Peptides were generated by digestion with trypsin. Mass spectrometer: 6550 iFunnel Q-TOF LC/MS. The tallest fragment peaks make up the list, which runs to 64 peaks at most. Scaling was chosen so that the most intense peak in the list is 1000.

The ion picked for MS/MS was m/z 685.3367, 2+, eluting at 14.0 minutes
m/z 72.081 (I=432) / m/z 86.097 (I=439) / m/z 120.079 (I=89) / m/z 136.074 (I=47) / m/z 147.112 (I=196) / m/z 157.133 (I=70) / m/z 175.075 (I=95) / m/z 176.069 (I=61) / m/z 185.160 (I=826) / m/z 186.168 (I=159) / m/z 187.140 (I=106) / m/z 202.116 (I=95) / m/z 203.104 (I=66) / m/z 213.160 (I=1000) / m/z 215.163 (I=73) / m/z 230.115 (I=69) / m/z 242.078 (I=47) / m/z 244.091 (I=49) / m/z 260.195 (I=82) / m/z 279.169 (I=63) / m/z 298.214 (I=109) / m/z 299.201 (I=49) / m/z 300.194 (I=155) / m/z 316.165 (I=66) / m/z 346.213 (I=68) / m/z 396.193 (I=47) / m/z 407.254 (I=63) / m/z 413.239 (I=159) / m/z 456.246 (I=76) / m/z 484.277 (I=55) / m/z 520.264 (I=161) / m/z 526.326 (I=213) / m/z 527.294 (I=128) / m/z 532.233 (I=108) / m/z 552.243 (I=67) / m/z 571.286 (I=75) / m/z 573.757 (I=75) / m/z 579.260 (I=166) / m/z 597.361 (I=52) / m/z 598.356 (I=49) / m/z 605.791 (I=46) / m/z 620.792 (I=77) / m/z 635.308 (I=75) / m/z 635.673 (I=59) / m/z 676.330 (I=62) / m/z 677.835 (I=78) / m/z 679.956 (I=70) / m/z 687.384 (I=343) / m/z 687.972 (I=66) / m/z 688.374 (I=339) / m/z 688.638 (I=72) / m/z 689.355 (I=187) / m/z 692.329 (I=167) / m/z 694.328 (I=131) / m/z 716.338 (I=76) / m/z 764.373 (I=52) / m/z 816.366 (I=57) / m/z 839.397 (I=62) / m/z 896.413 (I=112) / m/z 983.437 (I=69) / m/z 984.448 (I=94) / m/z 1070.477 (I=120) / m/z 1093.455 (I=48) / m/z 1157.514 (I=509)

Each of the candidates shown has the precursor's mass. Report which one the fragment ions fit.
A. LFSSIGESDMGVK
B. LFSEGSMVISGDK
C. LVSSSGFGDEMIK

C, LVSSSGFGDEMIK. Matches among the b and y ions: 1 for A, 1 for B and 12 for C.

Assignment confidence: very likely
Ion assignments: 147.11 (y1); 260.20 (y2); 635.31 (y5); 692.33 (y6); 839.40 (y7); 896.41 (y8); 983.44 (y9); 1070.48 (y10); 1157.51 (y11); 579.26 (y11++); 213.16 (b2); 300.19 (b3); 456.25 (b5-H2O); 676.33 (p-H2O++); 72.08 (immonium V); 86.10 (immonium L/I); 120.08 (immonium F)